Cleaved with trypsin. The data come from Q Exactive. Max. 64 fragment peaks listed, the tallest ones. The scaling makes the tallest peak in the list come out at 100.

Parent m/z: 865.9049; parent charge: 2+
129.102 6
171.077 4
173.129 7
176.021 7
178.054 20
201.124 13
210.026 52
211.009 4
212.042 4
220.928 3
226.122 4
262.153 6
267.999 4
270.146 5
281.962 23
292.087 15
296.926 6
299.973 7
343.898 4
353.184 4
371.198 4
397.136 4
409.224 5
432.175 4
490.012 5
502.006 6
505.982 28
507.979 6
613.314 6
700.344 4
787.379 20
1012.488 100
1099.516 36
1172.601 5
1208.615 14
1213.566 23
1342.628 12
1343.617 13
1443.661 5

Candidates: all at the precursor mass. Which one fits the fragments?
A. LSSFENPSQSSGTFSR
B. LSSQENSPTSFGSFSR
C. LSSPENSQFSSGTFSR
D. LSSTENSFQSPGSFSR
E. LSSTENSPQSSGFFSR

Best fit: E

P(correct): 0.99
Peak assignments: 1012.49 y9, 1099.52 y10, 1213.57 y11, 787.38 y7, 201.12 b2, 1342.63 y12, 173.13 a2, 613.31 y5, 262.15 y2, 1443.66 y13, 270.15 b3-H2O, 409.22 y3, 371.20 b4-H2O, 700.34 y6, 432.18 internal STEN, 226.12 internal PQ